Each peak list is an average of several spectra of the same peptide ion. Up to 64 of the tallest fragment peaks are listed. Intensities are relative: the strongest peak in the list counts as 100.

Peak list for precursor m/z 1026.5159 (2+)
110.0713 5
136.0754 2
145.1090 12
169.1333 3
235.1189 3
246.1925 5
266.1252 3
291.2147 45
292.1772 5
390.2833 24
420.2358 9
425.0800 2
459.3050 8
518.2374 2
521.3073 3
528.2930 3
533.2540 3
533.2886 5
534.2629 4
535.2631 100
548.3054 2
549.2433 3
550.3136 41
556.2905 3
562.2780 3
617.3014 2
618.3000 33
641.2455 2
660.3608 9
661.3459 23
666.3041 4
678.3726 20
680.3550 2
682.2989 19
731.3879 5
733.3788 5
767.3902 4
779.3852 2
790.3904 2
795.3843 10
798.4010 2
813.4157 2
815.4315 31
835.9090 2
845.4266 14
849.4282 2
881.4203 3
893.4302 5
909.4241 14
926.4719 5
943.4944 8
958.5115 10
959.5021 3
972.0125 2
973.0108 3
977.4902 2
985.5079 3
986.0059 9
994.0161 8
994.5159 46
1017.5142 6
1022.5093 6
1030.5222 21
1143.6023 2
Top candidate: (itraq4)-FQDM(ox)LNISQHQC(cam)VK(itraq4), confident, 99%
Modified residues: an iTRAQ 4-plex tag on the N-terminus, oxidation on M4, carbamidomethylation on C12 and an iTRAQ 4-plex tag on K14
Molecular formula: C82[13C]6H142N24[15N]2O26S2
Calculated mass: 2051.0172 Da
Intensity explained: 84%
Protein match: Merozoite surface protein 1 (MSP1, Q8I0U8)
Taxon: Plasmodium falciparum
Fragment assignments: [(110.0713, "imm. H"), (145.1090, "intact tag"), (266.1252, "int(QH)"), (291.2147, "y1"), (292.1772, "b1"), (390.2833, "y2"), (420.2358, "b2"), (518.2374, "b3-NH3"), (533.2886, "y3-NH3"), (535.2631, "b3"), (550.3136, "y3"), (618.3000, "b4-CH4SO"), (660.3608, "y4-H2O"), (661.3459, "y4-NH3"), (678.3726, "y4"), (682.2989, "b4"), (731.3879, "b5-CH4SO"), (767.3902, "a5"), (795.3843, "b5"), (798.4010, "y5-NH3"), (815.4315, "y5"), (845.4266, "b6-CH4SO"), (881.4203, "b13^2+"), (909.4241, "b6"), (926.4719, "y6-NH3"), (943.4944, "y6"), (958.5115, "b7-CH4SO"), (959.5021, "b7-CH4SO 13C"), (994.5159, "a7"), (1017.5142, "precursor-H2O^2+"), (1022.5093, "b7"), (1030.5222, "y7"), (1143.6023, "y8")]

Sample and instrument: Source species: Plasmodium falciparum. Precursor fragmentation: HCD.